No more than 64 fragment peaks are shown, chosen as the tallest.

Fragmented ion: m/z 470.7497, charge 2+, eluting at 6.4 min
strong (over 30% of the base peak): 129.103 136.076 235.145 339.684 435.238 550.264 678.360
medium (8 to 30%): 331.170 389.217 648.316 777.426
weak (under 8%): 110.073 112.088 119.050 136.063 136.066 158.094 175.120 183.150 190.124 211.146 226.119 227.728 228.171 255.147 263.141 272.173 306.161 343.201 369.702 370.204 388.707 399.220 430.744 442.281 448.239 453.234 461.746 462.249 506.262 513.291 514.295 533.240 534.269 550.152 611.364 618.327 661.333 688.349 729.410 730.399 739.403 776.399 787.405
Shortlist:
1. YVKDYPR [99%]
Chemical formula: C44H65N11O12 | Precursor mass error: +3.6 ppm | Bond coverage: 6 of 6 | From protein: ABC transporter (DEACI_0863, A0A8S0WWD9) | Observed mass: 939.485 Da
What each peak is: y1 +R = 175.120 | y2 +P = 272.173 | y3 +Y = 435.238 | y4 +D = 550.264 | y5 +K = 678.360 | y5^2 = 339.684 | y6 +V = 777.426 | y6^2 = 389.217 | b2 +YV = 263.141 | b4 +KD = 506.262 | y1-NH3 = 158.094 | y2-NH3 = 255.147 | y4-NH3 = 533.240 | y5-NH3 = 661.333 | y5-NH3^2 = 331.170 | a2 = 235.145 | precursor-H2O^2 = 461.746 | internal VK = 228.171 | internal VKD = 343.201 | Imm-R-NH3 = 112.088 | Imm-Y = 136.076

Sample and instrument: Organism: Acididesulfobacillus acetoxydans. Recorded for this sample: strain: DSM 29876; material: cells; medium: anoxic basal medium with glycerol and yeast extract; time: mid-exponential phase; treatment: nitrate as electron acceptor (20 mM nitrate). Digestion was done with trypsin. Run on Orbitrap Exploris 480, fragmented with HCD.